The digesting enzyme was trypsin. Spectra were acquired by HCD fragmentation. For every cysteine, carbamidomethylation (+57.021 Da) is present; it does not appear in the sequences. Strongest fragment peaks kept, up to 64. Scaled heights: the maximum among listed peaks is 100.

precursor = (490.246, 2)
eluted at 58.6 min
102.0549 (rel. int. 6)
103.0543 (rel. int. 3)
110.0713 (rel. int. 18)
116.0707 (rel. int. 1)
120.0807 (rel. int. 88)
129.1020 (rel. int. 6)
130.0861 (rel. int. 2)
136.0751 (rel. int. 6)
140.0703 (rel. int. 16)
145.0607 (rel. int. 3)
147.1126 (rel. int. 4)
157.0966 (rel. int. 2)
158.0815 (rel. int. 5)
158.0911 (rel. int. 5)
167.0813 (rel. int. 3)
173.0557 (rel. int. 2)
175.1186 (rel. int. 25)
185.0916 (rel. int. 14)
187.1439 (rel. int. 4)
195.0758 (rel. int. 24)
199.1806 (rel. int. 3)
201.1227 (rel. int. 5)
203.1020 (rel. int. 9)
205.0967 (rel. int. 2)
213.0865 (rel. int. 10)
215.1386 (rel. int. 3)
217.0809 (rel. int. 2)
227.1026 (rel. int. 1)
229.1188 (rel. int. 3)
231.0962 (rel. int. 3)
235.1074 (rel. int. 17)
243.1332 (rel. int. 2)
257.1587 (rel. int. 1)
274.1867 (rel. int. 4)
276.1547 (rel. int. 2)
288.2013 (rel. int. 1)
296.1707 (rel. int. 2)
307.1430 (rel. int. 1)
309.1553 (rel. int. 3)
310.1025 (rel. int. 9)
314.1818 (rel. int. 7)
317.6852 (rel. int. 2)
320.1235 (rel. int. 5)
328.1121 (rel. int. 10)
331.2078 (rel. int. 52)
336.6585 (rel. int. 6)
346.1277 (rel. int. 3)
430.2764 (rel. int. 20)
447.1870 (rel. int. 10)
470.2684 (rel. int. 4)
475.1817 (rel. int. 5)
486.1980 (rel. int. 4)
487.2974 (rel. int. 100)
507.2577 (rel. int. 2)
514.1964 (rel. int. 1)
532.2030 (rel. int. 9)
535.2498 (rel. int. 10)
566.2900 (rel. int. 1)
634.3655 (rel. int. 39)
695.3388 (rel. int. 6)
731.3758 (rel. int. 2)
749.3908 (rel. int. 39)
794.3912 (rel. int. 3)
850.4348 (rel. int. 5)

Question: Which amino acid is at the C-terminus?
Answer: R, that is, arginine.

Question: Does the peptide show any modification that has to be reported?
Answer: No, none to report.

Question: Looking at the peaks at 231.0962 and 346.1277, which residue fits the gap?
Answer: Between the peaks lies a gap of 115.0315, matching aspartate (D), for which the residue mass is 115.0269.

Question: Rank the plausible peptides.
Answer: ETDFGVGVR [0.99]

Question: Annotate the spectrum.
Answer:
* 102.0549 = a1
* 120.0807 = immonium F
* 129.1020 = int GV-28
* 157.0966 = int GV
* 158.0911 = y1-17
* 175.1186 = y1
* 203.1020 = a2
* 205.0967 = int FG
* 213.0865 = b2-18
* 217.0809 = int TD
* 231.0962 = b2
* 257.1587 = y2-17
* 274.1867 = y2
* 314.1818 = y3-17
* 317.6852 = y6(2+)
* 320.1235 = int DFG
* 328.1121 = b3-18
* 331.2078 = y3
* 346.1277 = b3
* 430.2764 = y4
* 470.2684 = y5-17
* 475.1817 = b4-18
* 487.2974 = y5
* 532.2030 = b5-18
* 634.3655 = y6
* 731.3758 = y7-18
* 749.3908 = y7
* 850.4348 = y8